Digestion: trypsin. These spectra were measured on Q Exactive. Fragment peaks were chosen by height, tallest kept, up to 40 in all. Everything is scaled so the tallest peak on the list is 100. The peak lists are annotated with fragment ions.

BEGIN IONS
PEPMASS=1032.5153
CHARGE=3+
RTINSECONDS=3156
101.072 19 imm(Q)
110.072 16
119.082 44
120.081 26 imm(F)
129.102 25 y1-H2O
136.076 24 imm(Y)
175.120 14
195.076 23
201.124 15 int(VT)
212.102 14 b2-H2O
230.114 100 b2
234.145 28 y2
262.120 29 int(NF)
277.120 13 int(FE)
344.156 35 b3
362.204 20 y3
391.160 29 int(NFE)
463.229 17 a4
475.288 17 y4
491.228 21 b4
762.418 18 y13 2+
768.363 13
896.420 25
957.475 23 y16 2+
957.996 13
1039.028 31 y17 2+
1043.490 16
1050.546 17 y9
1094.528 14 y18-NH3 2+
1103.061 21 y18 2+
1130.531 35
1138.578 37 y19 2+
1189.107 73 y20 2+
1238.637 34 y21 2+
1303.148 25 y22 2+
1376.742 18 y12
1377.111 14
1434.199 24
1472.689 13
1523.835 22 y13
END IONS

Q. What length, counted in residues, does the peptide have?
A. The peptide is 26 residues long.

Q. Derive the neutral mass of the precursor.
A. It is 3094.524 Da, since (m/z − 1.00728) × 3 gives that value.

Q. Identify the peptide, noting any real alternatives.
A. TQNFEVTAQYQFDFGLRPEVSYLQSK
How sure: 99%

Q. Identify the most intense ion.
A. m/z 230.114: b2, the first 2 residues (TQ), charge 1+.

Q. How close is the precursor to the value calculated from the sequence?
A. The error is +6.6 ppm relative to the theoretical m/z of 1032.5085.